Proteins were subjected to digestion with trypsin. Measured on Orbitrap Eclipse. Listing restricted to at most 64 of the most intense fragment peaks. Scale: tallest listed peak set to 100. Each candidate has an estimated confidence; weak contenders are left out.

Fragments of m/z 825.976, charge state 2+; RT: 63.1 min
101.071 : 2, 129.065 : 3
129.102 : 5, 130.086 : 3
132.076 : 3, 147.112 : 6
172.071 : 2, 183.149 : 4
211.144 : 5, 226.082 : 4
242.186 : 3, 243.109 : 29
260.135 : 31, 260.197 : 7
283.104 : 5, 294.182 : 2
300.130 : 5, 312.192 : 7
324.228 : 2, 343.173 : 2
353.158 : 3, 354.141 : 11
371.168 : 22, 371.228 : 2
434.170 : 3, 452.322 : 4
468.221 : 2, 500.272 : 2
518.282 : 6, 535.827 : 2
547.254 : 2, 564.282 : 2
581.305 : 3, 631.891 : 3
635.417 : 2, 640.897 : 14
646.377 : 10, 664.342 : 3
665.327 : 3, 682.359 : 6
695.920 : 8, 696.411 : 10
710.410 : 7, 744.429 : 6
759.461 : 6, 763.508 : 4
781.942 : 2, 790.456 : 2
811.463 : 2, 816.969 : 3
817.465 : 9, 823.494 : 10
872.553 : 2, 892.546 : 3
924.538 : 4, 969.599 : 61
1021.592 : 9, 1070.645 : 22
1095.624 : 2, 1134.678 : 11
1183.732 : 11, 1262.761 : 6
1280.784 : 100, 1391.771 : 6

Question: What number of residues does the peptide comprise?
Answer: Number of residues: 15.

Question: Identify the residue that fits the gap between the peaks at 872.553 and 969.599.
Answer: The spacing of 97.046 matches proline (P), whose residue mass is 97.053.

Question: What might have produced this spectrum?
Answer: AGNQPLTPLLKEEIK
Probability: 0.99
Lower-ranked matches: none close

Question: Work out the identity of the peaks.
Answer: 101.07 = a_2; 129.07 = b_2; 129.10 = y_1-H2O; 130.09 = y_1-NH3; 147.11 = y_1; 172.07 = internal-GN; 183.15 = internal-PL-CO; 211.14 = internal-PL; 226.08 = b_3-NH3; 242.19 = y_2-H2O; 243.11 = b_3; 260.20 = y_2; 294.18 = internal-PLT-H2O; 300.13 = internal-GNQ; 312.19 = internal-PLT; 324.23 = internal-PLL; 343.17 = a_4; 353.16 = b_4-H2O; 354.14 = b_4-NH3; 371.17 = b_4; 371.23 = y_3-H2O; 452.32 = internal-PLLK; 468.22 = b_5; 500.27 = y_4-H2O; 518.28 = y_4; 535.83 = y_9++; 564.28 = b_6-NH3; 581.31 = b_6; 631.89 = y_11-H2O++; 635.42 = internal-PLTPLL; 640.90 = y_11++; 646.38 = y_5; 664.34 = b_7-H2O; 665.33 = b_7-NH3; 682.36 = b_7; 695.92 = y_12-H2O++; 696.41 = y_12-NH3++; 710.41 = internal-PLLKEE; 759.46 = y_6; 781.94 = y_14-NH3++; 790.46 = y_14++; 816.97 = precursor-H2O++; 817.47 = precursor-NH3++; 872.55 = y_7; 969.60 = y_8; 1070.65 = y_9; 1183.73 = y_10; 1280.78 = y_11

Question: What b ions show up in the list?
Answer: b2, b3, b4, b5, b6 and b7.

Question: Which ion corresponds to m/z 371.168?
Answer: The ion b_4 gives the peak at m/z 371.168; it corresponds to the first 4 residues (AGNQ), charge 1+.